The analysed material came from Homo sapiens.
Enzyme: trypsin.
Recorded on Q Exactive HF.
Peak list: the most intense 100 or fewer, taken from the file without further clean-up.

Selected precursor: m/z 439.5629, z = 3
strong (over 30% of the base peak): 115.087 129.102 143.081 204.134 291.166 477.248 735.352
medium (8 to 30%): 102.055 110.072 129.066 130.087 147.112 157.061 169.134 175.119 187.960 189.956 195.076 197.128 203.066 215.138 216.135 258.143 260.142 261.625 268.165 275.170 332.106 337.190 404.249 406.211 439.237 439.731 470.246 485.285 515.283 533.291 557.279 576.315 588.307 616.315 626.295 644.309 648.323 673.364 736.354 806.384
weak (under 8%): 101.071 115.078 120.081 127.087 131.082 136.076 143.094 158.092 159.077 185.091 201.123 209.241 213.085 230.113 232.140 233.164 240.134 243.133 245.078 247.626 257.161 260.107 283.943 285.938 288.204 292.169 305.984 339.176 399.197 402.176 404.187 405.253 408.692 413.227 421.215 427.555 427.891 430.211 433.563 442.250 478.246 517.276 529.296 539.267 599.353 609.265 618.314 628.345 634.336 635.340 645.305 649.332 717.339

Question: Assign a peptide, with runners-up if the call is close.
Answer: ARGQGSSPVAMQK
Estimated confidence: 99%

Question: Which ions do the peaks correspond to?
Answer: 147.112 = y1, 275.170 = y2, 406.211 = y3, 477.248 = y4, 576.315 = y5, 673.364 = y6, 337.190 = y6 2+, 413.227 = b4, 470.246 = b5, 557.279 = b6, 644.309 = b7, 129.102 = y1-H2O, 130.087 = y1-NH3, 257.161 = y2-H2O, 258.143 = y2-NH3, 539.267 = b6-H2O, 626.295 = b7-H2O, 442.250 = a5, 616.315 = a7, 433.563 = precursor-H2O 3+, 101.071 = imm(Q)